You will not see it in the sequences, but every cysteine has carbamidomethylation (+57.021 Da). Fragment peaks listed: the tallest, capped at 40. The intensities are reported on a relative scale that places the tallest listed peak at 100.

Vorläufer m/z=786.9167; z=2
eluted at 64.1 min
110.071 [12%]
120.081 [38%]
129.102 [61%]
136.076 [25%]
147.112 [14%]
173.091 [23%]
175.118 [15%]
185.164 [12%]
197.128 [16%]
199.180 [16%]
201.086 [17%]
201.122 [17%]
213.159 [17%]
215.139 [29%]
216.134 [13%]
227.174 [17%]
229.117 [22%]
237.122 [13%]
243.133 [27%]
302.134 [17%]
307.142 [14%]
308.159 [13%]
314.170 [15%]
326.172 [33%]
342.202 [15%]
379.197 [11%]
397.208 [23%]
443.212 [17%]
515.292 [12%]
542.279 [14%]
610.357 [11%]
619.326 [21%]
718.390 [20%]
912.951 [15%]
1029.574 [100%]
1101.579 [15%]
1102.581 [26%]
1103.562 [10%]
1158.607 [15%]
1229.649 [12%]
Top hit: ELTAEPTIVAQLCK
Probability correct: 0.99
Alternatives: none
Bonds covered: 8 of 13; Protein's organism: Homo sapiens; Precursor neutral mass: 1571.819 Da; Residues the ladder does not order: E1-L2, P6-I8, A10-L12
Peak identities:
129.102,y1-H2O
147.112,y1
215.139,a2
243.133,b2
302.134,internal-TAE
307.142,y2
326.172,b3-H2O
397.208,b4-H2O
515.292,y9²⁺
610.357,internal-PTIVAQ
619.326,y5
718.390,y6
1029.574,y9
1158.607,y10
1229.649,y11

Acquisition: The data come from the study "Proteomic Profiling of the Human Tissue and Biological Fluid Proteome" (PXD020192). Sample species: Homo sapiens. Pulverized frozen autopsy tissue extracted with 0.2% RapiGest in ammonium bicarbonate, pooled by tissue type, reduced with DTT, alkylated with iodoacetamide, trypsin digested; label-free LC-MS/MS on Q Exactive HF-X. The digestion used trypsin. Tandem mass spectra were obtained by HCD.